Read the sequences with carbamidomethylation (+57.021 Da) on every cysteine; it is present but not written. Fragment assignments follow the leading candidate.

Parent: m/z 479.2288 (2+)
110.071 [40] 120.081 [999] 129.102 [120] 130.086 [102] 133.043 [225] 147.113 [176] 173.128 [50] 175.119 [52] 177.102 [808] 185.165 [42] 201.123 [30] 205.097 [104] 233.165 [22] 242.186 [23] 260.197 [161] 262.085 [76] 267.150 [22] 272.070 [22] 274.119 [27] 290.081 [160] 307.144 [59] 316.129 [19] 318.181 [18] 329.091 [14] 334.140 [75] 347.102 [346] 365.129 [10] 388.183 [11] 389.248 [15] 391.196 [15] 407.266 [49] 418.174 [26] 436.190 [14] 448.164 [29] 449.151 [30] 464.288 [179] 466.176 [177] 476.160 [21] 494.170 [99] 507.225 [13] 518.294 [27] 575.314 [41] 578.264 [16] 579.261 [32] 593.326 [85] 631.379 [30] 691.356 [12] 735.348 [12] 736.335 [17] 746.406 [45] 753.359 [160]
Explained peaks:
147.113	y1
260.197	y2
407.266	y3
464.288	y4
593.326	y5
753.359	y6
205.097	b2
365.129	b3
494.170	b4
129.102	y1-H2O
130.086	y1-NH3
242.186	y2-H2O
575.314	y5-H2O
735.348	y6-H2O
736.335	y6-NH3
476.160	b4-H2O
177.102	a2
466.176	a4
262.085	internal-CE-CO
272.070	internal-CE-H2O
290.081	internal-CE
316.129	internal-EGF-H2O
318.181	internal-GFL
329.091	internal-CEG-H2O
334.140	internal-EGF
347.102	internal-CEG
120.081	immonium F
133.043	immonium C(cam)
Peptide: GFCEGFLK
Confidence: firm, 99%
Competing matches: none in contention
Modified residues: only the fixed ones
Calculated monoisotopic mass: 956.4426 Da
Mass error: +0.5 ppm
Backbone bonds with an ion: 6 of 7
Source protein: Endoplasmic reticulum resident protein 27 (Erp27, Q9D8U3)
Observed mass: 956.443 Da

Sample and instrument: Organism: Mus musculus. The sample: material: small intestine-derived extracellular vesicles; treatment: high-fat diet; extract: ultracentrifugation and sucrose cushion EV pellet. Proteins were cut into peptides with trypsin. Run on Q Exactive HF.